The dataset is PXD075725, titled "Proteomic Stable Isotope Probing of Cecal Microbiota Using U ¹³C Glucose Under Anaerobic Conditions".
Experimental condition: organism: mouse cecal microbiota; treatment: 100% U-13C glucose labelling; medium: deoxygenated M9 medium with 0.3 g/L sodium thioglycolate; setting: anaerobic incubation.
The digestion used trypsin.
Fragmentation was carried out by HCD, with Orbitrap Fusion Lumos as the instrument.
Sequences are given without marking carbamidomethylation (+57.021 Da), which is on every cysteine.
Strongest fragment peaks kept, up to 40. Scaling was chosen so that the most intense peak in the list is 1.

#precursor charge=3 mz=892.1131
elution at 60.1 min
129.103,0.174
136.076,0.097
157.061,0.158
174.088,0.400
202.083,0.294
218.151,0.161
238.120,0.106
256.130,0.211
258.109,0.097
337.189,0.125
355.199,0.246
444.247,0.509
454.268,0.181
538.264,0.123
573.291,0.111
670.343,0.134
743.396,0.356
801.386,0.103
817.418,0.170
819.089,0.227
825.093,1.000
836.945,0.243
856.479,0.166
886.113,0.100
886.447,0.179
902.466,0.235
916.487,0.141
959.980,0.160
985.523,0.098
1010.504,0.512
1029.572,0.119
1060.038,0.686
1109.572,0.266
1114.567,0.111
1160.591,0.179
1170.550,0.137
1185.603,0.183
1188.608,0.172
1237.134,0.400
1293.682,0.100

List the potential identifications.
1. NSPGTVVTDMPVYKAEEIGLEPEAK (confidence 0.99)

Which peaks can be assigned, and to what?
{"y1-H2O": 129.103, "imm Y": 136.076, "a2": 174.088, "b2": 202.083, "y2": 218.151, "internal PGT-H2O": 238.120, "internal PGT": 256.130, "internal PGTV": 355.199, "y4": 444.247, "internal PGTVV": 454.268, "b6-H2O": 538.264, "y5": 573.291, "y7": 743.396, "y23+++": 825.093, "y15++": 836.945, "y8": 856.479, "parent-H2O+++": 886.113, "parent-NH3+++": 886.447, "y16++": 902.466, "y17++": 959.980, "y9": 985.523, "y18++": 1010.504, "y19++": 1060.038, "y20++": 1109.572, "y10": 1114.567, "y11": 1185.603, "y22++": 1188.608, "y23++": 1237.134}